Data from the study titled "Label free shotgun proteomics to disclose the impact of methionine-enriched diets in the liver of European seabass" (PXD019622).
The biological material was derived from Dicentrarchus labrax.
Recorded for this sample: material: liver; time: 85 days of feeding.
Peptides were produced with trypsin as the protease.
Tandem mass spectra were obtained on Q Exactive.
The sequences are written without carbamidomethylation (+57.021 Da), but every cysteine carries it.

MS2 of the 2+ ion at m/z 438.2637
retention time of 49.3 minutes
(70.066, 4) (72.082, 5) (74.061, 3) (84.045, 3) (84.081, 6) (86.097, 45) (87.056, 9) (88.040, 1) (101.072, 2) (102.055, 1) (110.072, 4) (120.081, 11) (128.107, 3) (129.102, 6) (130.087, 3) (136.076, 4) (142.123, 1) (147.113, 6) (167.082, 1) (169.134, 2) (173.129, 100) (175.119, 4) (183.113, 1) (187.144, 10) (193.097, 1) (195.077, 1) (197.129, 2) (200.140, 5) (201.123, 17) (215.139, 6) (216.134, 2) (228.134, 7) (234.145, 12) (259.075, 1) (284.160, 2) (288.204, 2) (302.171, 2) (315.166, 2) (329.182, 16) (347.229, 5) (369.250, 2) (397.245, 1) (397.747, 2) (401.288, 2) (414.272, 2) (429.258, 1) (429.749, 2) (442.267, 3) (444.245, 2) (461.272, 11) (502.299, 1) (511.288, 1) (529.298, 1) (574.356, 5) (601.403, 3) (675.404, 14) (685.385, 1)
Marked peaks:
- y1, 147.11
- y2, 234.15
- y3, 347.23
- y4, 461.27
- y5, 574.36
- y6, 675.40
- b2, 201.12
- b3, 302.17
- b5, 529.30
- y1-18, 129.10
- y1-17, 130.09
- y2-18, 216.13
- y4-17, 444.25
- b2-18, 183.11
- b3-18, 284.16
- b4-18, 397.25
- b5-18, 511.29
- a2, 173.13
- precursor-18(2+), 429.26
- precursor-17(2+), 429.75
- int. LT-28, 187.14
- int. LT-18, 197.13
- int. IN-28, 200.14
- int. LT, 215.14
- int. IN, 228.13
- int. NIS, 315.17
- int. TIN, 329.18
- int. LTIN, 442.27
- imm(T), 74.06
- imm(K-17), 84.08
- imm(L/I), 86.10
- imm(N), 87.06
Shortlist:
#1 SLTINISK [probable, 95%]
Chemical formula: C38H70N10O13
Precursor error: +0.5 ppm
Explained intensity: 82%
Bond coverage: 6 of 7
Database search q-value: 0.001
Protein: Flavin-containing monooxygenase (LOC127350568, A0A8C4DID8)
Order not fixed by the main ion series: S1-L2